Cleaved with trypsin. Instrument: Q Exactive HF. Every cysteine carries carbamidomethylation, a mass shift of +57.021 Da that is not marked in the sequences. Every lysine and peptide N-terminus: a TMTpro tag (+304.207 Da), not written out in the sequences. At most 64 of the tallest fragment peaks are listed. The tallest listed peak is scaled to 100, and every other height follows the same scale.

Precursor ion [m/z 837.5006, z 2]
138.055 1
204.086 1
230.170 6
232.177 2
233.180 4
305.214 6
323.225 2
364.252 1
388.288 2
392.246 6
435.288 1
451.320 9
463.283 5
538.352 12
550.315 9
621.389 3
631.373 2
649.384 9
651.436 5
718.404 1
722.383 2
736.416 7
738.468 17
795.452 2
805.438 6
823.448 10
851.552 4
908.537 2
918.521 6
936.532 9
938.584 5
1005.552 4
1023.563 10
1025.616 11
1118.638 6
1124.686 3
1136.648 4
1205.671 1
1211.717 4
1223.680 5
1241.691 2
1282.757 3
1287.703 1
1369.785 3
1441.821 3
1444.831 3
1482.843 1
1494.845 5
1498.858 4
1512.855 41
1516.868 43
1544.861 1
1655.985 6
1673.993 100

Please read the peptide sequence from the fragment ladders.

The precursor sits at m/z 837.5006 with charge 2+, so the neutral mass is 1672.987 Da.

We read the y series from the C-terminus, starting from water plus a proton (19.018):
y1 451.320: +432.302 = K(+304.21)
y2 538.352: +87.032 = S
y3 651.436: +113.084 = L/I
y4 738.468: +87.032 = S
y5 851.552: +113.084 = L/I
y6 938.584: +87.032 = S
y7 1025.616: +87.032 = S
y8 1124.686: +99.070 = V
y9 1211.717: +87.031 = S
y10 1282.757: +71.040 = A
Delta mass, final y ion to intact peptide (MH+): 391.24 = S with the terminal +304.21

b ions read from the N-terminal end; the starting point is a proton (1.007):
b1 392.246: +391.239 = S with the terminal +304.21
b2 463.283: +71.037 = A
b3 550.315: +87.032 = S
b4 649.384: +99.069 = V
b5 736.416: +87.032 = S
b6 823.448: +87.032 = S
b7 936.532: +113.084 = L/I
b8 1023.563: +87.031 = S
b9 1136.648: +113.085 = L/I
b10 1223.680: +87.032 = S
From the last b ion to the whole peptide (MH+ - H2O): 432.30 = K(+304.21)

The peptide in the match is SASVSSISLSK, at 1672.986 Da by calculation. Telling L from I takes more than these masses.

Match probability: 0.99
Peak identities:
- 305.214: intact tag
- 364.252: a1
- 392.246: b1
- 435.288: a2
- 451.320: y1
- 463.283: b2
- 538.352: y2
- 550.315: b3
- 621.389: a4
- 631.373: b4-H2O
- 649.384: b4
- 651.436: y3
- 718.404: b5-H2O
- 736.416: b5
- 738.468: y4
- 795.452: a6
- 805.438: b6-H2O
- 823.448: b6
- 851.552: y5
- 908.537: a7
- 918.521: b7-H2O
- 936.532: b7
- 938.584: y6
- 1005.552: b8-H2O
- 1023.563: b8
- 1025.616: y7
- 1118.638: b9-H2O
- 1124.686: y8
- 1136.648: b9
- 1205.671: b10-H2O
- 1211.717: y9
- 1223.680: b10
- 1282.757: y10
- 1673.993: p